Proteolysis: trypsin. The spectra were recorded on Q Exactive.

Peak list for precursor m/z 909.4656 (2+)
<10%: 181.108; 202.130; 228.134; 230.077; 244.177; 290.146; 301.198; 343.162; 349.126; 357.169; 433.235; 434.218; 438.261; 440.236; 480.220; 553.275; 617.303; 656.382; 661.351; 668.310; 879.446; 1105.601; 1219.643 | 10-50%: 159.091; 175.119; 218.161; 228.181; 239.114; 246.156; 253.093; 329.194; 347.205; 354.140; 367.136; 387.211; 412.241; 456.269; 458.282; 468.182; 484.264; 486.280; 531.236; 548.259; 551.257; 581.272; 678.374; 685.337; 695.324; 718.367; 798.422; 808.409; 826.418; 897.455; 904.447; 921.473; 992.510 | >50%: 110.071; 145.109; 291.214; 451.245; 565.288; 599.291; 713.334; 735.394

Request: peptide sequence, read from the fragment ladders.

Neutral precursor mass: 1816.917 Da, from m/z 909.4656 at charge 2+.

Here is the y series, read from the C-terminus and starting from water plus a proton (19.018):
y1 291.214: +272.196 = K(+144.10)
y2 451.245: +160.031 = C(+57.02)
y3 565.288: +114.043 = N
y4 678.374: +113.086 = L/I
y5 735.394: +57.020 = G
y6 921.473: +186.079 = W
y7 992.510: +71.037 = A
y8 1105.601: +113.091 = L/I
y9 1219.643: +114.042 = N
Subtract the last y ion from the whole peptide (MH+): 598.28 = residues not identified by this step

b series, reading in from the N-terminus, initial value a proton (1.007):
b1 246.156: +245.149 = T with the terminal +144.10
b2 347.205: +101.049 = T
b3 484.264: +137.059 = H
b4 599.291: +115.027 = D
b5 713.334: +114.043 = N
b6 826.418: +113.084 = L/I
b7 897.455: +71.037 = A

The peptide (itraq4)-TTHDNLAWGLNC(cam)K(itraq4) is the match, with a theoretical mass of 1816.913 Da. The ladders do not distinguish L from I.

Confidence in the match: 99%
Annotation:
  291.214 y1+
  451.245 y2+
  565.288 y3+
  678.374 y4+
  735.394 y5+
  921.473 y6+
  992.510 y7+
  1105.601 y8+
  1219.643 y9+
  246.156 b1+
  347.205 b2+
  484.264 b3+
  599.291 b4+
  713.334 b5+
  826.418 b6+
  897.455 b7+
  433.235 y2-H2O+
  434.218 y2-NH3+
  548.259 y3-NH3+
  661.351 y4-NH3+
  718.367 y5-NH3+
  904.447 y6-NH3+
  329.194 b2-H2O+
  695.324 b5-H2O+
  808.409 b6-H2O+
  879.446 b7-H2O+
  218.161 a1+
  456.269 a3+
  685.337 a5+
  798.422 a6+
  228.134 internal-NL
  230.077 internal-DN
  239.114 internal-TH
  253.093 internal-HD
  343.162 internal-DNL
  354.140 internal-THD
  367.136 internal-HDN
  468.182 internal-THDN
  480.220 internal-HDNL
  110.071 immonium H
  159.091 immonium W
  145.109 intact tag